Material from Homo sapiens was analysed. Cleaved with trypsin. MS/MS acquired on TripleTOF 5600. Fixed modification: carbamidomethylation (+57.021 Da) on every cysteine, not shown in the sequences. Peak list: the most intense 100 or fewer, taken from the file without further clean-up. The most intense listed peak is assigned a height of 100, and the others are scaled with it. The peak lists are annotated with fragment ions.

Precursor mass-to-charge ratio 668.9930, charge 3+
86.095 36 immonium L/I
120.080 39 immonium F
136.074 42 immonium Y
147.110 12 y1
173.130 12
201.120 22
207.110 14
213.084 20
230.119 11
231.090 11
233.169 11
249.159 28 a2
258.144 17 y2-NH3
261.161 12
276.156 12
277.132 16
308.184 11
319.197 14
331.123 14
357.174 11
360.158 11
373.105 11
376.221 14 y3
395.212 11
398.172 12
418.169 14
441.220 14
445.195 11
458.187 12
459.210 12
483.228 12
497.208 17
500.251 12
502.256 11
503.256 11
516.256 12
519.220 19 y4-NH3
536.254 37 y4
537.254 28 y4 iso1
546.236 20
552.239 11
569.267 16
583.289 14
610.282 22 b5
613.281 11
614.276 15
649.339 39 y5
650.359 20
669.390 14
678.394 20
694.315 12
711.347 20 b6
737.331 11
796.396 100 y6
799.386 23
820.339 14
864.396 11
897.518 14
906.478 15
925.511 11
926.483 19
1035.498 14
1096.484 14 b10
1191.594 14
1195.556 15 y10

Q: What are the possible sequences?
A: {"YIGFETVNGDIFICTQK": "99%"}

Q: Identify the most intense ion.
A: m/z 796.396 is y6: the last 6 residues (FICTQK), charge 1+.

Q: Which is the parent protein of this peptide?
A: Leucine--tRNA ligase, cytoplasmic (LARS1, Q9P2J5), residues 313 to 329.

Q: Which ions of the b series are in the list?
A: b5, b6 and b10.

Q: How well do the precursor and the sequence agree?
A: Since the calculated m/z is 668.9960, the error works out to -4.5 ppm.